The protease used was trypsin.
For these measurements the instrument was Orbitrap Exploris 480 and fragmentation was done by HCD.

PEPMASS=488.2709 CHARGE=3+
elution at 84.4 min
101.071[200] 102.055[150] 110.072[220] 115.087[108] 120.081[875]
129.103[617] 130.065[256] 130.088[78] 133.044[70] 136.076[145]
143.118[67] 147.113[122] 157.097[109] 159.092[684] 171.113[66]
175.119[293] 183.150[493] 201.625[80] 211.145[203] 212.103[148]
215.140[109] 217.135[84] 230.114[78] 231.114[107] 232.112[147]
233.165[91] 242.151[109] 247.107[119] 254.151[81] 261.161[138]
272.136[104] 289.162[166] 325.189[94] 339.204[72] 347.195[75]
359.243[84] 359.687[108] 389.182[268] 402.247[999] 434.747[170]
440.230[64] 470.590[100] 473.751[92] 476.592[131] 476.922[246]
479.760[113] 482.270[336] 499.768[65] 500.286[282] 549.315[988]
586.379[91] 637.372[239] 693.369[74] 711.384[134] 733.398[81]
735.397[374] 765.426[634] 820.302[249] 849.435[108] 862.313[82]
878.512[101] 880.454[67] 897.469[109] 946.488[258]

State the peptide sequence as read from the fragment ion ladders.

For precursor m/z 488.2709 and charge 3+: neutral mass 1461.791 Da.

y series read C-terminus first; origin at water plus a proton (19.018):
y1 175.119: +156.101 = R
y2 289.162: +114.043 = N
y3 402.247: +113.085 = L/I
y4 549.315: +147.068 = F
y5 735.397: +186.082 = W
y6 849.435: +114.038 = N
y7 946.488: +97.053 = P
Subtract the last y ion from the whole peptide (MH+): 516.31 = an open gap

The steps fix {516.31}PNWFLNR, where a mass stands for residues that they leave open. Each L may be isoleucine.

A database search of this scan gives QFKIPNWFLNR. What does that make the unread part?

516.31: QFKI, 516.306 by calculation
The peptide's calculated mass is 1461.788 Da.

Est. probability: 99%
Peaks accounted for: 101.071 is a1, 120.081 is imm F, 159.092 is imm W, 175.119 is y1, 183.150 is int(IP-CO), 201.625 is y3 2+, 211.145 is int(IP), 212.103 is int(PN), 233.165 is int(FL-CO), 261.161 is int(FL), 272.136 is y2-NH3, 289.162 is y2, 325.189 is int(IPN), 359.687 is y5-NH3 2+, 402.247 is y3, 473.751 is y7 2+, 482.270 is precursor-H2O 3+, 500.286 is b4-NH3, 549.315 is y4, 711.384 is b6-NH3, 735.397 is y5, 849.435 is y6, 897.469 is b7-NH3, 946.488 is y7